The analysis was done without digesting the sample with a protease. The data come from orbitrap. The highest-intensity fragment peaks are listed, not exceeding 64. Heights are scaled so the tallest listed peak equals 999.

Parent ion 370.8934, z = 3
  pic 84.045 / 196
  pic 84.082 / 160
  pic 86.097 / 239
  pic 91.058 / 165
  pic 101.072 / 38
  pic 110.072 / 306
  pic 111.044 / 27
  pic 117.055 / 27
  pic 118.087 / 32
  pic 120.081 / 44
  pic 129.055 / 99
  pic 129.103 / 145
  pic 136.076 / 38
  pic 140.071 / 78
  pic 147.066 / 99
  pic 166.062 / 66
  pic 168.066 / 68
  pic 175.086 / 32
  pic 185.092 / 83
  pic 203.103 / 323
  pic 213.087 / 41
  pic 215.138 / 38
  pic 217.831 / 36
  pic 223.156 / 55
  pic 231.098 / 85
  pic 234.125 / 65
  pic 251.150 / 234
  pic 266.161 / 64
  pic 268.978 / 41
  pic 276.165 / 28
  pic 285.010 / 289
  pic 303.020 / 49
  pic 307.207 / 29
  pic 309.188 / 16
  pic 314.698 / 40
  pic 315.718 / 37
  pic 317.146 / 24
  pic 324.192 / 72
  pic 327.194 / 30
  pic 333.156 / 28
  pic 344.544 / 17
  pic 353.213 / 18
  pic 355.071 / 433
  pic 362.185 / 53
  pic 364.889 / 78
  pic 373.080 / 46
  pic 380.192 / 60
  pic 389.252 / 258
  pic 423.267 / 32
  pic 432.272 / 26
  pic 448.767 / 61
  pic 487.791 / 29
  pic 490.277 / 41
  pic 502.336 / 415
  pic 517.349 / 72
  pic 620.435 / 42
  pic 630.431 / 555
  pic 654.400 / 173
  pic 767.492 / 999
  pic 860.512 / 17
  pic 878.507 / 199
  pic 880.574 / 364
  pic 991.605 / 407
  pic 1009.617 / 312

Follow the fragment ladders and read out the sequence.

The precursor, m/z 370.8934 with charge state 3+, has neutral mass 1109.658 Da.

In the y series, reading runs from the C-terminus and begins at water plus a proton (19.018):
y ion 389.252: +370.234 = a gap that this step does not resolve
y ion 502.336: +113.084 = L/I
y ion 630.431: +128.095 = K
y ion 767.492: +137.061 = H
y ion 880.574: +113.082 = L/I
y ion 1009.617: +129.043 = E
Last y ion to whole peptide (MH+): 101.05 = T

Together the steps give TELHKL(370.234 Da), with each open stretch written as its mass. Any L could be I.

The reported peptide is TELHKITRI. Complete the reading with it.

TRI accounts for the 370.234 gap (calc. 370.233).
The peptide's calculated mass is 1109.656 Da.

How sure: almost certain
Ion assignments: {"imm(E-H2O)": 84.045, "imm(K-NH3)": 84.082, "imm(L/I)": 86.097, "imm(H)": 110.072, "a2": 203.103, "b2-H2O": 213.087, "int IT": 215.138, "int LH-CO": 223.156, "b2": 231.098, "int LH": 251.150, "int HK": 266.161, "y5-NH3^2": 307.207, "y5^2": 315.718, "int ELH-H2O": 362.185, "precursor-H2O^3": 364.889, "int ELH": 380.192, "y3": 389.252, "y4": 502.336, "y5": 630.431, "y6": 767.492, "y7": 880.574, "y8-H2O": 991.605, "y8": 1009.617}